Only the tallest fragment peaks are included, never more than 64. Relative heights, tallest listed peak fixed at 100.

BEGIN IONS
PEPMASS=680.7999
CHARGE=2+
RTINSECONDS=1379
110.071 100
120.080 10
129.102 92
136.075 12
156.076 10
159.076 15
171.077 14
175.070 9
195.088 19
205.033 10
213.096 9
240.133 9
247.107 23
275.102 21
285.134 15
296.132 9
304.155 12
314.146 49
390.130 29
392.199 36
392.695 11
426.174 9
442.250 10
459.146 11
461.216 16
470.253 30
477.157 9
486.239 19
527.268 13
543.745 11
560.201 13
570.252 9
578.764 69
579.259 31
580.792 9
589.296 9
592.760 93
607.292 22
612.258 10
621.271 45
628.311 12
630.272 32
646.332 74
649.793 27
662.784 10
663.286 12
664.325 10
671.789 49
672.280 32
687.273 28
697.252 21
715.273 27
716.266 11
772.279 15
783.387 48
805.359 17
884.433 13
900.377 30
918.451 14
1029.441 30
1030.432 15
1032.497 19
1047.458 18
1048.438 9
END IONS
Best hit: (-17.03)-QYDSTHGKFHGT (99%)
Mods: cyclisation to pyroglutamate on the N-terminus | Elemental formula: C60H81N17O20 | Theoretical neutral mass: 1359.5844 Da | Precursor error: +0.6 ppm | Matched intensity: 65% | Cleavages seen: 10 of 11 | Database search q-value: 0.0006 | From protein: Glyceraldehyde-3-phosphate dehydrogenase (GAPDH, P04406) | Protein positions: 48-59 | Measured neutral mass: 1359.585 Da | Stretches of unproven order: Q1-Y2
Assigned peaks: 110.071 imm(H), 120.080 imm(F), 136.075 imm(Y), 159.076 y2-H2O, 195.088 HG internal, 247.107 a2, 275.102 b2, 285.134 FH internal, 296.132 y3-H2O, 314.146 y3, 390.130 b3, 392.199 y7++, 459.146 b4-H2O, 461.216 y4, 470.253 HGKF internal, 477.157 b4, 486.239 y9++, 543.745 y10++, 560.201 b5-H2O, 592.760 b10++, 612.258 b11-H2O++, 621.271 b11++, 646.332 y6, 671.789 precursor-H2O++, 672.280 precursor-NH3++, 687.273 a6, 697.252 b6-H2O, 715.273 b6, 772.279 b7, 783.387 y7, 884.433 y8, 900.377 b8, 1029.441 b9-H2O, 1030.432 b9-NH3, 1047.458 b9

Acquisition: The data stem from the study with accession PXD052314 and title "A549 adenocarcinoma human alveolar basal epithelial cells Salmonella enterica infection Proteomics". Organisms in this study: Escherichia coli and Homo sapiens. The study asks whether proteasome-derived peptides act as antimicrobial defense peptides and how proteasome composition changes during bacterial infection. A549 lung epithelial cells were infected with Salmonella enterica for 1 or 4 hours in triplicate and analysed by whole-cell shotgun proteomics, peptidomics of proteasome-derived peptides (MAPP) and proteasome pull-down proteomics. Experimental condition: strain: A549; material: cells. These are peptides measured without any protease digest. Spectra were recorded on Orbitrap Exploris 480 using HCD fragmentation.